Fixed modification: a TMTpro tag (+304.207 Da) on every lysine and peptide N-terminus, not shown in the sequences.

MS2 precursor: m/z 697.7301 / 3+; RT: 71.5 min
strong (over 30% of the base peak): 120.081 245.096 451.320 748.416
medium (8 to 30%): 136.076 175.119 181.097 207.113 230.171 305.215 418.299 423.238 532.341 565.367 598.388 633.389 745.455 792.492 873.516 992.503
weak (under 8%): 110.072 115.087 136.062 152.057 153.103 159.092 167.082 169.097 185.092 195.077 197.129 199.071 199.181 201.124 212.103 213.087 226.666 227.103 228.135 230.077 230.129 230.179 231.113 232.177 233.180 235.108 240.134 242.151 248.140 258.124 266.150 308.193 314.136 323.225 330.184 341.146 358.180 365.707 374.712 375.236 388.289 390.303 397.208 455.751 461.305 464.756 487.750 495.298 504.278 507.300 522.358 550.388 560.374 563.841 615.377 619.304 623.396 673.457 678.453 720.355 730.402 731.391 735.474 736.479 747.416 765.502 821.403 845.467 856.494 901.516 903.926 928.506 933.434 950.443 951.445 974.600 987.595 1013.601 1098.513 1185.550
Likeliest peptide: LNTDPM[+15.9949]LLQFFK
Estimated probability: 99%
PTMs: oxidation on M6; Matched intensity: 55%; Bonds covered: 10 of 11; Source protein: Ubiquitin carboxyl-terminal hydrolase 7 (USP7, Q93009); Residues: 830-841; Organism: Homo sapiens; Stretches of unproven order: none
Peak labels:
mz,ion
120.081,F immonium
185.092,internal-DP-CO
213.087,internal-DP
242.151,internal-LQ
245.096,internal-PM[+15.9949]
305.215,intact tag
314.136,internal-TDP
358.180,internal-PM[+15.9949]L
390.303,a1
418.299,b1
451.320,y1
532.341,b2
598.388,y2
615.377,b3-H2O
633.389,b3
730.402,b4-H2O
731.391,b4-NH3
745.455,y3
748.416,b4
845.467,b5
856.494,y4-NH3
873.516,y4
928.506,b6-CH4SO
992.503,b6

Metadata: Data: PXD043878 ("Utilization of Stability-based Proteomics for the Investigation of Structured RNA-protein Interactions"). Organism: Homo sapiens. Sample details: strain: LNCaP; material: nuclear lysate. Protein cleavage by trypsin. Mass spectrometer: Orbitrap Exploris 480. Fragmentation method: HCD.